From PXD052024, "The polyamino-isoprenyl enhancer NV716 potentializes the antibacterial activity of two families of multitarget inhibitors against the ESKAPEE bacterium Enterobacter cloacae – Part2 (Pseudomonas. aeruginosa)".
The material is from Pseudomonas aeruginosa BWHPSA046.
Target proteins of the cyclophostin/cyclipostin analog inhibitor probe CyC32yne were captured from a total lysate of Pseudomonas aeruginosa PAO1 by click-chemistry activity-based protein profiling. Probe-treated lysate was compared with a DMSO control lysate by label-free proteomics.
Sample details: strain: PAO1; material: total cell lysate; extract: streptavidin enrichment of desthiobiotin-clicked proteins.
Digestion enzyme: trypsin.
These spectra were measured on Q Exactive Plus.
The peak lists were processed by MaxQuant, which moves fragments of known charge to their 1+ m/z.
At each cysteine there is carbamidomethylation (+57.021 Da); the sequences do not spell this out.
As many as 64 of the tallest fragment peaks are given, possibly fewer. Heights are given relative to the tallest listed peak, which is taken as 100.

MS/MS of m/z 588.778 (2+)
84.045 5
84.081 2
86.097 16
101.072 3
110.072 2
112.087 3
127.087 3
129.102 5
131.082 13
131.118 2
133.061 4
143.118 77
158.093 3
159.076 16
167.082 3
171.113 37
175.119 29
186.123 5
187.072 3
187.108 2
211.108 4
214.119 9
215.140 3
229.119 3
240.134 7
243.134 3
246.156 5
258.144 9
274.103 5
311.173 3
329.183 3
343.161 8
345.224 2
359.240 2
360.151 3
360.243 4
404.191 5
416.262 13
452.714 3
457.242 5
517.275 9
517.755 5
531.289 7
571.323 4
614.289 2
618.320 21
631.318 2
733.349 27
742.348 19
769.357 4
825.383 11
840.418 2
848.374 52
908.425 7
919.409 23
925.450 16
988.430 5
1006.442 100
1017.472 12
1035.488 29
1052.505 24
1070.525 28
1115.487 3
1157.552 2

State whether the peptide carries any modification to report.
No, none.

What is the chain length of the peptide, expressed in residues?
Residue count: 12.

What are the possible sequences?
AVSADDSDAVAR [0.99]

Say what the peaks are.
112.087 = imm R-NH3, 131.082 = internal SA-CO, 143.118 = a2, 158.093 = y1-NH3, 159.076 = internal SA, 171.113 = b2, 175.119 = y1, 187.072 = internal AD, 187.108 = internal VS, 240.134 = b3-H2O, 246.156 = y2, 258.144 = b3, 274.103 = internal SAD, 311.173 = b4-H2O, 329.183 = b4, 345.224 = y3, 416.262 = y4, 531.289 = y5, 618.320 = y6, 733.349 = y7, 848.374 = y8, 919.409 = y9, 988.430 = y10-H2O, 1006.442 = y10

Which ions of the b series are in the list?
b2, b3 and b4.

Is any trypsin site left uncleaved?
None.

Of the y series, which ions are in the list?
y1, y2, y3, y4, y5, y6, y7, y8, y9 and y10.